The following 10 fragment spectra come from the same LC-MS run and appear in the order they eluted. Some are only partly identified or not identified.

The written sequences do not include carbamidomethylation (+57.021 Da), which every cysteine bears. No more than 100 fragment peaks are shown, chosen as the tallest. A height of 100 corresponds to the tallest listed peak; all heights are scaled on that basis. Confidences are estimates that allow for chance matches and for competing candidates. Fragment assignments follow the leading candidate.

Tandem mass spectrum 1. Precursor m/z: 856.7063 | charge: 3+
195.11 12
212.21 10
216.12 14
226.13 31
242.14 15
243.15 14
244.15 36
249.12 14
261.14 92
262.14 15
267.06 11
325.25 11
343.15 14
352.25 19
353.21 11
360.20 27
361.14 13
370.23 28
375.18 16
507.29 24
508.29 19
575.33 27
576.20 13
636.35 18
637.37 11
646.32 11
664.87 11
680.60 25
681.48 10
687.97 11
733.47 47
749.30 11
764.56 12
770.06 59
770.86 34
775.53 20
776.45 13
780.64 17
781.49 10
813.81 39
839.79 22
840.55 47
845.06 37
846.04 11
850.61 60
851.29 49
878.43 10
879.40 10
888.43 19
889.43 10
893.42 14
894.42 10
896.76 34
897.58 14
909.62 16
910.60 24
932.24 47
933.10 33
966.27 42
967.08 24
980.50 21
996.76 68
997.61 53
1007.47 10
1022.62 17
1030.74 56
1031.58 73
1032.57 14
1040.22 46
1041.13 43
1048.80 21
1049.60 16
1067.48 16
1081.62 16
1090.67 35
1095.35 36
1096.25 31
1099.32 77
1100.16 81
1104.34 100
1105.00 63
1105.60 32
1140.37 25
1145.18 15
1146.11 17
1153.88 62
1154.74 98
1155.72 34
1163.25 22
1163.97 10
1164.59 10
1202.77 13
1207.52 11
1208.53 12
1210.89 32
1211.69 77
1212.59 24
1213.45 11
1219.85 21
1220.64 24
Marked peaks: 1104.34 is y21^2, 1154.74 is y11 or y22^2, 1211.69 is y12, 850.61 is precursor-18^3, 733.47 is y7, 575.33 is y5, 1212.59 is y12 13C, 980.50 is y9, 1022.62 is y20^2, 375.18 is y3, 1067.48 is y10, 242.14 is b3-18, 343.15 is b4-18, 576.20 is y5 13C, 646.32 is y6
Possible sequences:
1. DSGTYVCTASNEAGSSSCSATVTVR at M+1 (prob. 90%)
Theoretical neutral mass: 2566.0912 Da | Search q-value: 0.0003 | Source protein: Titin (TTN, Q8WZ42) | Protein positions: 4637-4661

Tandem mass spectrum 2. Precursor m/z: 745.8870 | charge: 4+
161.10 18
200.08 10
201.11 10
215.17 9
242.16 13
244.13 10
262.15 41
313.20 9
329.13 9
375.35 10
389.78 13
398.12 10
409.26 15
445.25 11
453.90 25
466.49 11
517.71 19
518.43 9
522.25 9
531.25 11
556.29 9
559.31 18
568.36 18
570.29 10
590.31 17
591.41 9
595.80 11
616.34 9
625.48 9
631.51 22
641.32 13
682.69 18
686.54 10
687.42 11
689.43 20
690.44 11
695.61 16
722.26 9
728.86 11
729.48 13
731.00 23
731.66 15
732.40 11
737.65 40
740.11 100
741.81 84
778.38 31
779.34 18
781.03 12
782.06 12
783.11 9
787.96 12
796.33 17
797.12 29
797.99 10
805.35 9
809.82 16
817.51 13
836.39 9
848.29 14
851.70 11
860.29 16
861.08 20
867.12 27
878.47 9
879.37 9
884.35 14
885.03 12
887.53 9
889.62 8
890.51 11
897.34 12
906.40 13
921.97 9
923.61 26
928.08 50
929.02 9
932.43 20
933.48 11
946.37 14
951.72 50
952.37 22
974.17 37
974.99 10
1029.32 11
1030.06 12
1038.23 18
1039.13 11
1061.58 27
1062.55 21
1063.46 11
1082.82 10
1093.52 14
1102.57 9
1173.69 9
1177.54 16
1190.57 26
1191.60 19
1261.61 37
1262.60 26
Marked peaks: -
Possible sequences: unidentified

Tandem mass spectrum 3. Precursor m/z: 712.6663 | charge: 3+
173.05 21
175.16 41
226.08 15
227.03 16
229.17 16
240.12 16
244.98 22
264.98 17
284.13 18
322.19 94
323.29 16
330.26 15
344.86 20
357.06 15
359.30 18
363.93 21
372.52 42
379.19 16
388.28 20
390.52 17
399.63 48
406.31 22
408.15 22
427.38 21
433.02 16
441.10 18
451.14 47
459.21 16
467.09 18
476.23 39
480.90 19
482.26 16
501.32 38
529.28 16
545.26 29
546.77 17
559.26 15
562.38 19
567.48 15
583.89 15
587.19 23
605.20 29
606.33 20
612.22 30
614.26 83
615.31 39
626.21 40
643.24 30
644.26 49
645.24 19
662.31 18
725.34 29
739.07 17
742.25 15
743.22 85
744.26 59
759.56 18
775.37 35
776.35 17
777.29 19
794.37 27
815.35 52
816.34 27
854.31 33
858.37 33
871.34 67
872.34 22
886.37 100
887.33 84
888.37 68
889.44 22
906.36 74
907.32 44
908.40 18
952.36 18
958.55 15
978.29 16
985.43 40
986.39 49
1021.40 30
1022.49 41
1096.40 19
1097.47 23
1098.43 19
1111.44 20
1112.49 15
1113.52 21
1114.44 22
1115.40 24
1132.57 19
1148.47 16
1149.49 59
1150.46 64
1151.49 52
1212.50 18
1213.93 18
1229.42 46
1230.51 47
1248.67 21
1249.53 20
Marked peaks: 322.19 is y2, 743.22 is y5, 614.26 is y4, 906.36 is b8, 871.34 is y6, 1150.46 is b10, 815.35 is y13^2, 1151.49 is b10 13C, 451.14 is y3, 1229.42 is y9, 175.16 is y1, 985.43 is y7, 775.37 is b7-18, 1021.40 is b9, 605.20 is b5, 1114.44 is y8, 872.34 is y6 13C, 226.08 is y3^2
Possible sequences:
1. KEFTVTSLDENQEYEFR at M+1 (prob. 35%)
2. KEFTVTSLDEN[Deamidated]QEYEFR (prob. 10%)
3. KEFTVTSLDENQ[Deamidated]EYEFR (prob. 5%)

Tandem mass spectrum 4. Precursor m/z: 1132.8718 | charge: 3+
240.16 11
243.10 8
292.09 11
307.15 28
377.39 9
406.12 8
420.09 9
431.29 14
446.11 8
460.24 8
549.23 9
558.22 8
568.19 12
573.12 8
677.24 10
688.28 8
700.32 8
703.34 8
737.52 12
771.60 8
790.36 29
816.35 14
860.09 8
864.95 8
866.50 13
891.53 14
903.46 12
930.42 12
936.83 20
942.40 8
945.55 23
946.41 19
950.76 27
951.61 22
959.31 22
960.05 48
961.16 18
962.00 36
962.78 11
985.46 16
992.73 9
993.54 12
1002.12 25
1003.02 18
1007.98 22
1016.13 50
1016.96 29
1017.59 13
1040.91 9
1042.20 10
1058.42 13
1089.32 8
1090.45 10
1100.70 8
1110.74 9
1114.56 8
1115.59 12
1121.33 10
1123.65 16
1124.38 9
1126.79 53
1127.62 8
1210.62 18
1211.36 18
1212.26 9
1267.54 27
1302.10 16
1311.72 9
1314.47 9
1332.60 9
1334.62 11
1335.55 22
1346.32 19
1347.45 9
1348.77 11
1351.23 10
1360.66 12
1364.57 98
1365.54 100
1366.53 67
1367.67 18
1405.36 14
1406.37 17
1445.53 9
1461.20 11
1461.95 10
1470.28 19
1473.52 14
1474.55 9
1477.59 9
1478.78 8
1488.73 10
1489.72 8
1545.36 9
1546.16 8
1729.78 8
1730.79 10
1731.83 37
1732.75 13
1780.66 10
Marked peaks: 1365.54 is y12 13C, 1364.57 is y12, 1016.13 is b17^2, 307.15 is y2, 1267.54 is y11, 959.31 is b16^2 or b8-17, 1210.62 is y10, 1123.65 is y9, 1473.52 is b12, 1405.36 is y24^2, 568.19 is b5-18, 737.52 is b12^2, 1780.66 is b15, 677.24 is y5, 420.09 is y3, 1474.55 is b12 13C, 1477.59 is y13, 992.73 is b26^3 or y8, 549.23 is y4, 700.32 is b6, 558.22 is a5, 1478.78 is y13 13C, 1089.32 is y28^3
Possible sequences:
1. EAEKQNYLAEHCPPLHIPGSMSEVQELCK at M+2 (prob. 45%)
2. EAEKQNYLAEHCPPLHIPGSMSEVQ[Deamidated]ELCK at M+1 (prob. 40%)
3. EAEKQN[Deamidated]YLAEHCPPLHIPGSMSEVQELCK at M+1 (prob. 10%)
Source protein: Troponin I, fast skeletal muscle (TNNI2, P48788) | Protein positions: 38-66

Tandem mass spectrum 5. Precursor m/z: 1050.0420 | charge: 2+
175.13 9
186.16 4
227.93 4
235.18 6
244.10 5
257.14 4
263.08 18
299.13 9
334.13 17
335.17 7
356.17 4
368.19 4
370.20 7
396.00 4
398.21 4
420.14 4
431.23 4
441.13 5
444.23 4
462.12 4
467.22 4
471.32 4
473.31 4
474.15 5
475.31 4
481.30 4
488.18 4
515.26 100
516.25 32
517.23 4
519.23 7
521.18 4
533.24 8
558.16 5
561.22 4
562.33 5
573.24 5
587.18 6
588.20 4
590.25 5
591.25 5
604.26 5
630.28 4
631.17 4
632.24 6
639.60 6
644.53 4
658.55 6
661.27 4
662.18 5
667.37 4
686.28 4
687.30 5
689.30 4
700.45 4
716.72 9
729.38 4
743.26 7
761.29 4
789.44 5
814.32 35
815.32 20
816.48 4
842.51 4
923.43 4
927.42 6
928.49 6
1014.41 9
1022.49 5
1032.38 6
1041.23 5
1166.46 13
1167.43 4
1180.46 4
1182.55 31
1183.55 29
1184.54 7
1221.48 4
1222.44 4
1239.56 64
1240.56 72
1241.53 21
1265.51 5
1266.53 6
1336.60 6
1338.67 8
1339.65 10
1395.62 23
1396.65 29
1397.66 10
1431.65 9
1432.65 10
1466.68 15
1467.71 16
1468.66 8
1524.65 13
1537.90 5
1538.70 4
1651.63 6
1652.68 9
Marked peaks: 515.26 is y5, 1239.56 is y13, 814.32 is y8, 516.25 is y5 13C, 1182.55 is y12, 1183.55 is y12 13C, 1395.62 is y15, 815.32 is y8 13C, 263.08 is b2, 334.13 is b3, 1467.71 is y16 13C, 1466.68 is y16, 1014.41 is y10 or b11, 1652.68 is y18, 175.13 is y1, 1338.67 is y14, 743.26 is b8-18, 927.42 is y9, 235.18 is a2, 562.33 is b5, 687.30 is b7-17, 630.28 is y6, 1221.48 is y13-18, 761.29 is b8, 842.51 is b9-18, 686.28 is b7-18
Possible sequences:
1. VYAIN[Deamidated]AAGVGPASLPSDPATAR (prob. 90%)
Theoretical neutral mass: 2098.0695 Da | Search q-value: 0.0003 | Source protein: Titin (TTN, Q8WZ42) | Protein positions: 17322-17343

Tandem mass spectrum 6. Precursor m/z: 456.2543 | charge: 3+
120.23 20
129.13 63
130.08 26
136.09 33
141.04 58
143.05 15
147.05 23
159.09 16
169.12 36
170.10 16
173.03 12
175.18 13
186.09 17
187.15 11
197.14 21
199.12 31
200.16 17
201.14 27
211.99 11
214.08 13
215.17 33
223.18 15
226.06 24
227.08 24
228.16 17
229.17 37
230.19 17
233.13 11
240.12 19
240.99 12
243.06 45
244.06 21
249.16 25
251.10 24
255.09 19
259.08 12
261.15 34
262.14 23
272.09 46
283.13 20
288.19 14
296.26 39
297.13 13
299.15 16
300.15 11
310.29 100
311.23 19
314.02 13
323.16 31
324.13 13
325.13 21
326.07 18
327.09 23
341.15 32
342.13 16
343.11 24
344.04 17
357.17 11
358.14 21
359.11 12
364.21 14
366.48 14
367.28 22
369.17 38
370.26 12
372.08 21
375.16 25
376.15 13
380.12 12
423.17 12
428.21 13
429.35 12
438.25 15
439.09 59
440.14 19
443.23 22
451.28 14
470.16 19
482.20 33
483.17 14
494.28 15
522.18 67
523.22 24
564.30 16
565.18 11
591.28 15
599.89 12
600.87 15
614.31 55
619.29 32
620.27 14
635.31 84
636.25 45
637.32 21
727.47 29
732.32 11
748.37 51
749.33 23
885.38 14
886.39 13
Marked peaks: 310.29 is b6^2, 635.31 is y5, 522.18 is y4, 129.13 is y1-18, 141.04 is a2, 748.37 is y6, 636.25 is y5 13C, 243.06 is y2-18, 369.17 is b4, 169.12 is b2, 261.15 is y2, 482.20 is b5, 619.29 is b6, 375.16 is y3, 523.22 is y4 13C, 749.33 is y6 13C, 147.05 is y1, 443.23 is y7^2, 240.12 is b3, 564.30 is y9^2, 885.38 is y7, 620.27 is b6 13C, 483.17 is b5 13C, 423.17 is b8^2, 370.26 is b4 13C, 599.89 is y10^2, 732.32 is b7, 357.17 is y3-18
Possible sequences:
1. PAAELHLIFNNK (prob. 99%)
Theoretical neutral mass: 1365.7405 Da | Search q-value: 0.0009 | Source protein: Myomesin-3 (MYOM3, Q5VTT5) | Protein positions: 1033-1044

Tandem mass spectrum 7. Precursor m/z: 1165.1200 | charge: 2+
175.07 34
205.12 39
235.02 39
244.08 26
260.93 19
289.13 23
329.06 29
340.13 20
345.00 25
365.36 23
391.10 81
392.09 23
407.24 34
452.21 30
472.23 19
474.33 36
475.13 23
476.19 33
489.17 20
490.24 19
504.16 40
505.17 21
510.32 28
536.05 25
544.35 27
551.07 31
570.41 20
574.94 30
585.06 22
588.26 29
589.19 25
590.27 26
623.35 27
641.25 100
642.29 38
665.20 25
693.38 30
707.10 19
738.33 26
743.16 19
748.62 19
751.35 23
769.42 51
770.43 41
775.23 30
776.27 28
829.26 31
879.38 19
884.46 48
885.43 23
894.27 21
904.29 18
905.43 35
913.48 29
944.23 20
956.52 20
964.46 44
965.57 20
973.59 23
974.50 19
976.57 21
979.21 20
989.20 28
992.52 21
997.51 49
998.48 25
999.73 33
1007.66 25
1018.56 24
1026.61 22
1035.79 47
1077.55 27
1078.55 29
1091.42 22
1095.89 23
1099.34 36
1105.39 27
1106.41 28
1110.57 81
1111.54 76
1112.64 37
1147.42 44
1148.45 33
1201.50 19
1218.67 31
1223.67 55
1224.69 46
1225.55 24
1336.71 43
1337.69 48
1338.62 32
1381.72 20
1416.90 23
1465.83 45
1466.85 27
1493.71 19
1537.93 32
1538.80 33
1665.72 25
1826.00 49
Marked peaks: -
Possible sequences: unidentified

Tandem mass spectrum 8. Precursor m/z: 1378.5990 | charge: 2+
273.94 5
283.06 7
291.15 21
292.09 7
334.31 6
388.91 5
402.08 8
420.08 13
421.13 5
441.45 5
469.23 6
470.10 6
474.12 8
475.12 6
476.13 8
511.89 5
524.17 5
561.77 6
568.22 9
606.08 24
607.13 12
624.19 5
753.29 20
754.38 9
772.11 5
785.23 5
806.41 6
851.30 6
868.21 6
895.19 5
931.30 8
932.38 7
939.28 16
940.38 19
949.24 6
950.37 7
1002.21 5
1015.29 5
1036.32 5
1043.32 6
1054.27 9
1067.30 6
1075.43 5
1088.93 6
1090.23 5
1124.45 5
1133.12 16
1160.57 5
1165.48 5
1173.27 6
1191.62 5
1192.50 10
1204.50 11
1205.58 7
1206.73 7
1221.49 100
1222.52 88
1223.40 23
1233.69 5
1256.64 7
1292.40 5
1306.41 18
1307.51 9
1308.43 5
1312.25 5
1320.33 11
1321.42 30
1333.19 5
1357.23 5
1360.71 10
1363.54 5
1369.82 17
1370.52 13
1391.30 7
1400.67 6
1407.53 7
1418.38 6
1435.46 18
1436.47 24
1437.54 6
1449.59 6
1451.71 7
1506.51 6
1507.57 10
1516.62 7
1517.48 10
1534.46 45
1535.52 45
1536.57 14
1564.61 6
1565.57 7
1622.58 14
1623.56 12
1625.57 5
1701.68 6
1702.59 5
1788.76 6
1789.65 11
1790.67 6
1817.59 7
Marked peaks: 1221.49 is y10, 1222.52 is y10 13C, 1535.52 is b14 13C, 1534.46 is b14, 606.08 is y5, 291.15 is y3, 753.29 is y6, 1435.46 is b13, 1306.41 is b12, 1369.82 is precursor-17^2, 939.28 is y7 or a9, 420.08 is y4, 607.13 is y5 13C, 1204.50 is y10-17, 754.38 is y6 13C, 1054.27 is b10, 1307.51 is b12 13C, 402.08 is y4-18, 474.12 is b5-18, 1516.62 is b14-18, 1205.58 is y10-17 13C, 1565.57 is y13 13C, 1256.64 is y21^2, 949.24 is b9-18, 1564.61 is y13, 1788.76 is y15, 1088.93 is y18^2, 1449.59 is y12, 868.21 is b8, 1506.51 is a14, 1701.68 is y14, 1067.30 is y8, 1173.27 is b11-18, 1124.45 is y9, 273.94 is y3-17, 421.13 is y4 13C, 1702.59 is y14 13C, 1036.32 is b10-18
Possible sequences:
1. DGATFSCEVSHDEVPGQWFWEGSK at M+1 (prob. 99%)
Theoretical neutral mass: 2754.1656 Da | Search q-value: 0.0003 | Source protein: Isoform 7 of Obscurin (OBSCN, Q5VST9-7) | Protein positions: 2645-2668

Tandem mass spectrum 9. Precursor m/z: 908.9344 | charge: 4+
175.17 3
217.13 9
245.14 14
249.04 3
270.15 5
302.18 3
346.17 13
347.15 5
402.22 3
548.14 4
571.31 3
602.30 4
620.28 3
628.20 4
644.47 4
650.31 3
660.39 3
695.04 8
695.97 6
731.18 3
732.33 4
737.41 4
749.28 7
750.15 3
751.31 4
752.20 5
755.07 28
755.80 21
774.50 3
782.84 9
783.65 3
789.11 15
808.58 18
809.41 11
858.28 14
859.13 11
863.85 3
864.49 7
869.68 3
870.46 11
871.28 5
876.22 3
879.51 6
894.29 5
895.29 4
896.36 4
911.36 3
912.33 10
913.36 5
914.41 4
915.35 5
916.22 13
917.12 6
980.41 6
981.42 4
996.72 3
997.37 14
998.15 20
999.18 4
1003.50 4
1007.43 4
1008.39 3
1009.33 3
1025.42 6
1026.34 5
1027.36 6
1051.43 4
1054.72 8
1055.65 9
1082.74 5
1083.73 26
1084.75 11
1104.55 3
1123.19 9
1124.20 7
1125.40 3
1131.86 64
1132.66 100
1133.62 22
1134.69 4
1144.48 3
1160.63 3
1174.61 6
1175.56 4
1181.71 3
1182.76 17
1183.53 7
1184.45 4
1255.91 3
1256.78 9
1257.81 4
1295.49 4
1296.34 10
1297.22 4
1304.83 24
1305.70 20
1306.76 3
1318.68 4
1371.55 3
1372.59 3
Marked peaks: 1131.86 is y21^2, 755.07 is y21^3, 1083.73 is y10 or y20^2, 1304.83 is y24^2, 1182.76 is y22^2, 789.11 is y22^3, 858.28 is y16^2, 997.37 is y18^2 or a9, 916.22 is y17^2, 870.46 is y8, 912.33 is b8, 1123.19 is b20^2 or y21-18^2, 695.04 is y13^2, 749.28 is b7, 1025.42 is b9, 913.36 is b8 13C, 871.28 is y8 13C, 1026.34 is b9 13C, 894.29 is b8-18, 1007.43 is b9-18, 750.15 is b7 13C, 620.28 is b6, 175.17 is y1, 1008.39 is b9-18 13C, 660.39 is y6
Possible sequences:
1. DGSCTVEYIPFTPGDYDVN[Deamidated]ITFGGRPIPGSPFR (prob. 25%)
2. DGSCTVEYIPFTPGDYDVNITFGGRPIPGSPFR at M+1 (prob. 15%)

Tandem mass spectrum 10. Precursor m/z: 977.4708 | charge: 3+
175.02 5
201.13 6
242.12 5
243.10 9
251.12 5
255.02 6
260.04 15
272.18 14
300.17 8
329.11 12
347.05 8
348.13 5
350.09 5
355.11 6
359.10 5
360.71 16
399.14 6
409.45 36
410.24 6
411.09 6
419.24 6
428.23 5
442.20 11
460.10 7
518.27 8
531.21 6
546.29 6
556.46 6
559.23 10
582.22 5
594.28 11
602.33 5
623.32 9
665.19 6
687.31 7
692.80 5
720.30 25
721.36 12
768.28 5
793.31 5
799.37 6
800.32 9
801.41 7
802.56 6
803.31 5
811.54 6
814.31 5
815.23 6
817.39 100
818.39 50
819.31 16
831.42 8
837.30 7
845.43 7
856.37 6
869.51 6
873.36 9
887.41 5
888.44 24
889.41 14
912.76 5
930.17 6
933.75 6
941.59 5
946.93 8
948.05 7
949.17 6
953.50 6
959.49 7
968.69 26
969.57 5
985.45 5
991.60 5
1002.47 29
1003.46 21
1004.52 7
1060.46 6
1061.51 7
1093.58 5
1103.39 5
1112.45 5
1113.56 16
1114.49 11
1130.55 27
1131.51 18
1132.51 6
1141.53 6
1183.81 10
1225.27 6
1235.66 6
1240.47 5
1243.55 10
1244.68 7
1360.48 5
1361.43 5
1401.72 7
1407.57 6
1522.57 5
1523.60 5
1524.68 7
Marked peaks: 817.39 is y7, 818.39 is y7 13C, 409.45 is y7^2, 1002.47 is y9, 1130.55 is y10, 720.30 is y6, 888.44 is y8, 1003.46 is y9 13C, 1131.51 is y10 13C, 360.71 is y6^2, 260.04 is b2, 272.18 is y2, 889.41 is y8 13C, 329.11 is b3-18, 721.36 is y6 13C, 442.20 is b4-18, 559.23 is b5, 1243.55 is y11, 873.36 is b7, 623.32 is y5, 800.32 is y7-17, 243.10 is b2-17, 347.05 is b3, 687.31 is b6, 845.43 is a7, 1244.68 is y11 13C, 460.10 is b4, 419.24 is y3, 1235.66 is y21^2, 1141.53 is b10-17, 799.37 is y7-18, 856.37 is b7-17, 175.02 is y1, 1523.60 is b13, 242.12 is b2-18, 985.45 is y9-17
Possible sequences:
1. MQSLVQWGLDSYDYLQNAPPGFFPR at M+1 (prob. 80%)
2. MQSLVQWGLDSYDYLQN[Deamidated]APPGFFPR (prob. 5%)
Source protein: MICOS complex subunit MIC26 (APOO, Q9BUR5) | Protein positions: 89-113

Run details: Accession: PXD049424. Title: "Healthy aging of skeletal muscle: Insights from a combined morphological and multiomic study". The sample was obtained from Homo sapiens. Proteolytic enzyme: trypsin. Measured on Orbitrap Fusion Lumos (HCD). Fragment m/z values are accurate only to about 0.5.